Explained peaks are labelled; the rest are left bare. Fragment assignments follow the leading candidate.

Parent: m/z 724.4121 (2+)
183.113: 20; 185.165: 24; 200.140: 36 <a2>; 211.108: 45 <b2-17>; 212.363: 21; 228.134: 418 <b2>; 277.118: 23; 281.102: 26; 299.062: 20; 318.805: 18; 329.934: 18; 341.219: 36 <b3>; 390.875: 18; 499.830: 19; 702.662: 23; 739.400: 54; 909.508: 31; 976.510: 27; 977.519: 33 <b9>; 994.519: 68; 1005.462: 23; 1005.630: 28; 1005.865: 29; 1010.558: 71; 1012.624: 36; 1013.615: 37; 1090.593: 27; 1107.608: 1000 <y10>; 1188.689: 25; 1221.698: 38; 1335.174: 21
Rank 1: VQIFSLTSTIPNK - fairly confident, 90%
Elemental formula: C66H110N16O20 | Calculated monoisotopic mass: 1446.8082 Da | Bonds covered: 3 of 12 | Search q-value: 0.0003 | From protein: DNA polymerase alpha-binding protein (CTF4, Q01454) | Position in protein: 160-172

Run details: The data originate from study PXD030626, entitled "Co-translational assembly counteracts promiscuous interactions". Sample: Saccharomyces cerevisiae. Conditions of this sample: material: affinity pull-down eluate. Proteolytic enzyme: trypsin. Source instrument: Orbitrap Fusion Lumos. Processing: isotope clusters collapsed and converted to charge 1; other peaks left as measured.